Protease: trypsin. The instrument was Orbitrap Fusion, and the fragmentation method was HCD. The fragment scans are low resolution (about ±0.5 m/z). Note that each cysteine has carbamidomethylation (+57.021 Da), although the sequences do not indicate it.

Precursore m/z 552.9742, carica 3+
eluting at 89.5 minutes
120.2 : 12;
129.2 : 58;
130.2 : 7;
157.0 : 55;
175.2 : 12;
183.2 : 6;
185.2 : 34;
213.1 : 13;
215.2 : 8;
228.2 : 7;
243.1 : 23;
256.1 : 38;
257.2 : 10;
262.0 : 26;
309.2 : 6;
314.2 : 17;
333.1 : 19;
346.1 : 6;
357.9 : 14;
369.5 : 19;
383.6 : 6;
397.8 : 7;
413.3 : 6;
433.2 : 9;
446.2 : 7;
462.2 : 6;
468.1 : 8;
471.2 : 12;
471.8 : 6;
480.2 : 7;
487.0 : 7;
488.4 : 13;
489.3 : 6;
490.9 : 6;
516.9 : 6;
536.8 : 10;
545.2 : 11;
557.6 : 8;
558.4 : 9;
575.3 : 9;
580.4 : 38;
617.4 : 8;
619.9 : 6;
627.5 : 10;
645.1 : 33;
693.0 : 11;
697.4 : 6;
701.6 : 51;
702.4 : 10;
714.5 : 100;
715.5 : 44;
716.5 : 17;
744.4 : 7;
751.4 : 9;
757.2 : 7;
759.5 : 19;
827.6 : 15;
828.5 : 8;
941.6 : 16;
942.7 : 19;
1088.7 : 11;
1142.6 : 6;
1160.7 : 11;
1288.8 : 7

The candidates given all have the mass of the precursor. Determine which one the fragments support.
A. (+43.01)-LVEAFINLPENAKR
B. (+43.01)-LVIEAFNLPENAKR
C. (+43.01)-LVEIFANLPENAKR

Selected: B, (+43.01)-LVIEAFNLPENAKR. b and y ions matched to peaks: 14 for A, 20 for B and 16 for C.

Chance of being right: 0.85
Peak labels: y1+ at 175.2 | y4+ at 488.4 | y5+ at 617.4 | y6+ at 714.5 | y7+ at 827.6 | y8+ at 941.6 | y8++ at 471.2 | y9+ at 1088.7 | y9++ at 545.2 | y10++ at 580.4 | y11+ at 1288.8 | y11++ at 645.1 | y12++ at 701.6 | y12+++ at 468.1 | y13++ at 751.4 | b2+ at 256.1 | b3++ at 185.2 | y6-NH3+ at 697.4 | y10-NH3+ at 1142.6 | a1+ at 129.2 | a2+ at 228.2 | y6++ or y9-H2O+++ at 357.9 | imm. F at 120.2 | y6+ isotope at 715.5 | y7+ isotope at 828.5